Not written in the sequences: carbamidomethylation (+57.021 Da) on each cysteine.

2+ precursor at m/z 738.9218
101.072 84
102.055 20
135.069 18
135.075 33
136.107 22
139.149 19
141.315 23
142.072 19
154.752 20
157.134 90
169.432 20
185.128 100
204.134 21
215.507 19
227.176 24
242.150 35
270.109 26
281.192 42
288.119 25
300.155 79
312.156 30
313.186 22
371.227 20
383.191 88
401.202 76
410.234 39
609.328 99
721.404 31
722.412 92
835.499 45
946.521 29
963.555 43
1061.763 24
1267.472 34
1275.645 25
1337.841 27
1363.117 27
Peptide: LADTLQILAQEGAK[Label:13C(6)]
ID confidence: secure, 99%
Formula: C58[13C]6H111N17O22; Bond coverage: 9 of 13; Protein match: Glutathione hydrolase 1 proenzyme (Ggt1, Q60928); Location: 212-225; Order not shown by the fragments: L1-A2, A9-Q10, G12-K14
Interpreted peaks: 101.072 -> immonium Q, 102.055 -> immonium E, 136.107 -> y1-NH3, 157.134 -> a2, 185.128 -> b2, 227.176 -> int IL, 242.150 -> int LQ, 270.109 -> int ADT-H2O, 281.192 -> y3, 288.119 -> int ADT, 300.155 -> b3, 313.186 -> int LAQ, 383.191 -> b4-H2O, 401.202 -> b4, 410.234 -> y4, 609.328 -> y6, 722.412 -> y7, 835.499 -> y8, 946.521 -> y9-NH3, 963.555 -> y9

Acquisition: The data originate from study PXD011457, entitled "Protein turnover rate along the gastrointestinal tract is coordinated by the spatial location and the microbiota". Species sampled: Mus musculus. Sample details: treatment: germ-free. Proteolysis was carried out with trypsin. Fragmentation | HCD.